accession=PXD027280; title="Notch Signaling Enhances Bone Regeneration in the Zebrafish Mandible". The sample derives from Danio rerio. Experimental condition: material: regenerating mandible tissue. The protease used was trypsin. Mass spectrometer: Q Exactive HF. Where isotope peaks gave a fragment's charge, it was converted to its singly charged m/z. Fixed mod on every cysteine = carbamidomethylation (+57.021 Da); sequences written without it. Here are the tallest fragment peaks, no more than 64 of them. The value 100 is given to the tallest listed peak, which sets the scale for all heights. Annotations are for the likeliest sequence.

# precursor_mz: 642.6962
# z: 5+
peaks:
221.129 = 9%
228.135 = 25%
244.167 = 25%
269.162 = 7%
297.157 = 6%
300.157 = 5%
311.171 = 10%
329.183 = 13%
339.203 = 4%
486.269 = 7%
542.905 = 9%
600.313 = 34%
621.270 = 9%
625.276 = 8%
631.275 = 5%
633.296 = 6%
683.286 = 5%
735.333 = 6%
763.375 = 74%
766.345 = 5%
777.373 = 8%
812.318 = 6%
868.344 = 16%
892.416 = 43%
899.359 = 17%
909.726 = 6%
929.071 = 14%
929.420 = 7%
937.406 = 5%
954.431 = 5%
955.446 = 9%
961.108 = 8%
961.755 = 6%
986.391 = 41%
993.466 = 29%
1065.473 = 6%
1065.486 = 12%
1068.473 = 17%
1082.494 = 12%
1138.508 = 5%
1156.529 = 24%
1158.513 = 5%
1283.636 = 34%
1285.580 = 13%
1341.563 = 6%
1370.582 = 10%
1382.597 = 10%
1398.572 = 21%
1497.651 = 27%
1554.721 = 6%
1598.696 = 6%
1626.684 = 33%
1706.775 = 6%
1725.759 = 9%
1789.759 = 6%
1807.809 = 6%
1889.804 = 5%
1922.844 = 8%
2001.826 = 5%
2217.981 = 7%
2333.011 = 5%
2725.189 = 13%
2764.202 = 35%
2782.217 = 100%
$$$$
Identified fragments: y2 (244.167), y4 (486.269), y5 (600.313), y6 (763.375), y7 (892.416), y8 (993.466), y9 (1156.529), y10 (1285.580), y14 (1706.775), y19 (2217.981), y20 (2333.011), y24 (2725.189), y25 (2782.217), y26³⁺ (961.108), b2 (228.135), b3 (329.183), y9-H2O (1138.508), y25-H2O (2764.202), y25-H2O²⁺ (1382.597), b3-H2O (311.171), b18-H2O (1807.809), b19-NH3²⁺ (954.431)
Candidate peptides:
- INTVGPTGHDSTDAHGQHVEYTEYNNQPK 0.99
Mods: none; Precursor error: +0.0 ppm; Intensity explained: 53%; Bond coverage: 15 of 28; Protein: Fibronectin (fn1b, A2CEW3); Residues: 2131-2159; Taxon: Danio rerio; Observed mass: 3208.445 Da